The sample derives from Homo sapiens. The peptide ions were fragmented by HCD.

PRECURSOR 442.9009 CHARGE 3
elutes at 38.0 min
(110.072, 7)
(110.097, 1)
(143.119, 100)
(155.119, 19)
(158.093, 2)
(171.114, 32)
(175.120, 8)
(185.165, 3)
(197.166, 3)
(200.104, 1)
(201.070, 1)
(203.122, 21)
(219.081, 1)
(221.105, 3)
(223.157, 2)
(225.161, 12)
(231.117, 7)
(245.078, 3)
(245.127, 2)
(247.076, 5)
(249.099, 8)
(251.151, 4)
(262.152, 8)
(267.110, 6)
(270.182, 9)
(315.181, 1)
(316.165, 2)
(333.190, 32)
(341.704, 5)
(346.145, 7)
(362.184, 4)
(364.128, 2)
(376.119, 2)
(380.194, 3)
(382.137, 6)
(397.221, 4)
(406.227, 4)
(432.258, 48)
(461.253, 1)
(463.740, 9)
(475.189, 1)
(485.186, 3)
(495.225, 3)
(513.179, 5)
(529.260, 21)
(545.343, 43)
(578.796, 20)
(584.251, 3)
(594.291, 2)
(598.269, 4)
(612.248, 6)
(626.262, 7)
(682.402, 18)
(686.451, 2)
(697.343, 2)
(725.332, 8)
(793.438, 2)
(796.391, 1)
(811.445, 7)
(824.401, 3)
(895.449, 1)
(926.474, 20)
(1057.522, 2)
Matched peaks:
* 143.119 = a2
* 432.258 = y4
* 545.343 = y5
* 333.190 = y3
* 171.114 = b2
* 203.122 = internal-VM-28
* 529.260 = y9^2
* 926.474 = y8
* 578.796 = y10^2
* 682.402 = y6
* 270.182 = b3
* 463.740 = y8^2
* 175.120 = y1
* 249.099 = internal-EH-18
* 262.152 = y2
* 110.072 = H immonium
* 811.445 = y7
* 231.117 = internal-VM
* 346.145 = internal-VMD
* 267.110 = internal-EH
* 382.137 = internal-DEH
* 513.179 = internal-MDEH
* 341.704 = y6^2
* 247.076 = internal-MD
* 362.184 = internal-EHL-18
* 406.227 = y7^2
* 397.221 = y7-18^2
* 251.151 = internal-HL
* 495.225 = internal-DEHL
* 380.194 = internal-EHL
* 245.078 = internal-DE
* 364.128 = internal-DEH-18
* 1057.522 = y9
* 245.127 = y2-17
* 158.093 = y1-17
* 223.157 = internal-HL-28
* 316.165 = y3-17
* 793.438 = y7-18
* 376.119 = internal-MDE
* 315.181 = y3-18
* 475.189 = internal-VMDE
* 219.081 = internal-MD-28
Best match: GLVMDEHLVASR (prob. 99%)
Mass error: +3.5 ppm; Explained intensity: 85%; Neutral mass: 1325.681 Da; Residues whose order the peaks leave open: G1-L2